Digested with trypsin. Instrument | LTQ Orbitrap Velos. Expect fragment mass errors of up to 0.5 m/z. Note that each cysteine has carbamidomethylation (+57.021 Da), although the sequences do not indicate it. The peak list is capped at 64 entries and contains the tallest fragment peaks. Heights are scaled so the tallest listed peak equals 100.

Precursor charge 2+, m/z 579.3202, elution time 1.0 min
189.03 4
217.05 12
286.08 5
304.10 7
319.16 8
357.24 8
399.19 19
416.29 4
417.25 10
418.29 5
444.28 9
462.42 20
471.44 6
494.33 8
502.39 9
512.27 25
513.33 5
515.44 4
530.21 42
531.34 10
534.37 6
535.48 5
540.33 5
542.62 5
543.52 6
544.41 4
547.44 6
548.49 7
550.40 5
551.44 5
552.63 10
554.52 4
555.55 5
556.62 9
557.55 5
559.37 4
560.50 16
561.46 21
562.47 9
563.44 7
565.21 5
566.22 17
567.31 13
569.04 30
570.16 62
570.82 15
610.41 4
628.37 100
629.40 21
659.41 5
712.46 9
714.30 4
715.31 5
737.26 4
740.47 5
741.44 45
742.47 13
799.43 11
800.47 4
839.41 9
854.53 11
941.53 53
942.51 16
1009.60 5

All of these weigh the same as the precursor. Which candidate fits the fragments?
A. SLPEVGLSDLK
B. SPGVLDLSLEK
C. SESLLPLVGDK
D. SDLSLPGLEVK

Answer: C
Matched b and y ions: 2 for A, 2 for B, 14 for C and 1 for D.

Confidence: confident
Ion assignments:
- 189.03: a2
- 217.05: b2
- 286.08: b3-H2O
- 304.10: b3
- 319.16: y3
- 399.19: b4-H2O
- 417.25: b4
- 462.42: y9-H2O 2+
- 471.44: y9 2+
- 512.27: b5-H2O
- 530.21: b5
- 531.34: y5
- 570.16: precursor-H2O 2+
- 610.41: y6-H2O
- 628.37: y6
- 629.40: y6 13C
- 712.46: a7
- 740.47: b7
- 741.44: y7
- 742.47: y7 13C
- 839.41: b8
- 854.53: y8
- 941.53: y9
- 942.51: y9 13C